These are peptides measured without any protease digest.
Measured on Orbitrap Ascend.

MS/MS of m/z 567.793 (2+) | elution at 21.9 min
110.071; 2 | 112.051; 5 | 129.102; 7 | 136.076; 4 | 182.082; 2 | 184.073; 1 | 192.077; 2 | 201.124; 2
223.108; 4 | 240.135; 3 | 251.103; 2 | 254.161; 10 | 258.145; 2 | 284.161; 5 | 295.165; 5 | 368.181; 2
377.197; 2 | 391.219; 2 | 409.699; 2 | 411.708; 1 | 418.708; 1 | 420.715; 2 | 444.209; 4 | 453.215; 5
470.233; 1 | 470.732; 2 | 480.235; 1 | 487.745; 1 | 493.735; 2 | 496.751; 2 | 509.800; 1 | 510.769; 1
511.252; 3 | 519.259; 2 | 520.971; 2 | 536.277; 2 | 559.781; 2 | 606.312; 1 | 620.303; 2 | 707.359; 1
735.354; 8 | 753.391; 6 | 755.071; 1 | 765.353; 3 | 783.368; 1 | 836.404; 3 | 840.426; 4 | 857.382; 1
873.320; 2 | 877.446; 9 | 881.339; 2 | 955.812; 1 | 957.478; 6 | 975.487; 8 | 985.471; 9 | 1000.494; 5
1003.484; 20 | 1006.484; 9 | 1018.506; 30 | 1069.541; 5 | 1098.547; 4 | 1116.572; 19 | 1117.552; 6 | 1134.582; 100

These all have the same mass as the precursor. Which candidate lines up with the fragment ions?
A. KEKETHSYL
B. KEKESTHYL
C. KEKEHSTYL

Candidate A.

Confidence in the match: high
Labelled peaks: {"295.165": "y2", "519.259": "y4", "620.303": "y5", "877.446": "y7", "1006.484": "y8", "258.145": "b2", "753.391": "b6", "377.197": "b6^2", "840.426": "b7", "420.715": "b7^2", "1003.484": "b8", "240.135": "b2-H2O", "411.708": "b7-H2O^2", "985.471": "b8-H2O", "493.735": "b8-NH3^2", "975.487": "a8", "1134.582": "parent", "110.071": "imm H", "136.076": "imm Y"}